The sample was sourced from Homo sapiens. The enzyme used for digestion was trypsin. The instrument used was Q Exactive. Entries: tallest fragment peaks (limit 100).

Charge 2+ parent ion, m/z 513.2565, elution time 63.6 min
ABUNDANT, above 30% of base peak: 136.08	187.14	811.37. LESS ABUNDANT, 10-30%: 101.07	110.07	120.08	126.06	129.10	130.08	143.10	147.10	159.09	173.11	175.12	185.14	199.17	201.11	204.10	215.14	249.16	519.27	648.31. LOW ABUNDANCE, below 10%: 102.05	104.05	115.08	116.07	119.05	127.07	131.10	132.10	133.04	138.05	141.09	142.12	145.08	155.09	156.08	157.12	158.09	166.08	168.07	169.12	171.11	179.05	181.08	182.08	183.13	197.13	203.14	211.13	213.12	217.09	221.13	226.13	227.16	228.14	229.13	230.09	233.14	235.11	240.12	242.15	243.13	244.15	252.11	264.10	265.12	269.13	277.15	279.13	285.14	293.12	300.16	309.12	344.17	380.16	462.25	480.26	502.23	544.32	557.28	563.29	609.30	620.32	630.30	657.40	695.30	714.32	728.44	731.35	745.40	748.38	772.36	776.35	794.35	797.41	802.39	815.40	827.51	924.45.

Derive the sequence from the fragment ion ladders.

Charge 2+ and m/z 513.2565 put the neutral mass of the precursor at 1024.498 Da.

y ladder, starting at 19.018 for water plus a proton, read from the C-terminus:
y1 175.12: +156.10 = R
y3 462.25: +287.13 = a gap that could be M + R, or T + W
y4 519.27: +57.02 = G
y5 648.31: +129.04 = E
y6 811.37: +163.06 = Y
y7 924.45: +113.08 = L/I
Delta mass, final y ion to intact peptide (MH+): 101.06 = T

What the steps support is TLYEG[gap 287.13]R; they leave the rest open. Mass does not tell L from I, so L stands for either.

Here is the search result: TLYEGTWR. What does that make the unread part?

287.13: TW, 287.127 by calculation
The peptide's calculated mass is 1024.498 Da.

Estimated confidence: very high
Peaks accounted for:
a2	187.14
y6	811.37
immonium Y	136.08
y4	519.27
y5	648.31
b2	215.14
y1	175.12
immonium W	159.09
immonium E	102.05
int(LY)	277.15
y5-H2O	630.30
y2-NH3	344.17
b2-H2O	197.13
y6-NH3	794.35
y1-NH3	158.09
y4-NH3	502.23
y7	924.45
y3	462.25